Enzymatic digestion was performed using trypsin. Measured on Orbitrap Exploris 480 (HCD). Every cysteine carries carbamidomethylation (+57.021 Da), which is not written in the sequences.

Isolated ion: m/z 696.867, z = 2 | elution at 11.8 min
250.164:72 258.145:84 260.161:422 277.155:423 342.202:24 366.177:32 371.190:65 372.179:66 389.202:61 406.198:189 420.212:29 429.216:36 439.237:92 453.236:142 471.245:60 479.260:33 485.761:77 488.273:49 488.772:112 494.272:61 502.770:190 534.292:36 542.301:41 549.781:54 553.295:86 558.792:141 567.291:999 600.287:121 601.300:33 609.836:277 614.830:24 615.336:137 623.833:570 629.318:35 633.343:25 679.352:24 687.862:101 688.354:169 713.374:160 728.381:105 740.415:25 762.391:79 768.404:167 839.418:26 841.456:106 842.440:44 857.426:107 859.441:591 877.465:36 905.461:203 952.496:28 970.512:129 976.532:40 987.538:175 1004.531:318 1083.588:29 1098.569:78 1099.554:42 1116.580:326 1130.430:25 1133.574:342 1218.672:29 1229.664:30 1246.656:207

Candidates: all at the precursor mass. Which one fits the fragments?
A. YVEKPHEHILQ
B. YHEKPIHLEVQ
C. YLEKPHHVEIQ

Choice C (YLEKPHHVEIQ). Matching b and y ions: 7 for A, 8 for B and 23 for C.

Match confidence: 0.99
Labelled peaks:
567.291: b9++
859.441: y7+
623.833: b10++
277.155: b2+
260.161: y2+
1133.574: b9+
1116.580: y9+
1004.531: b8+
1246.656: b10+
905.461: b7+
502.770: b8++
406.198: b3+
987.538: y8+
688.354: parent-NH3++
768.404: b6+
713.374: internal PHHVEI
453.236: b7++
558.792: y9++
615.336: y10++
970.512: y8-NH3+
600.287: internal PHHVE
687.862: parent-H2O++
258.145: internal EK
762.391: y6+
1098.569: y9-H2O+
485.761: y8-NH3++
372.179: y3-NH3+
371.190: y3-H2O+
389.202: y3+
494.272: y8++
471.245: y4-NH3+
488.273: y4+
1099.554: y9-NH3+
976.532: a8+
877.465: a7+
534.292: b4+
479.260: internal HVEI
366.177: internal HVE
1229.664: y10+
614.830: b10-H2O++
342.202: internal VEI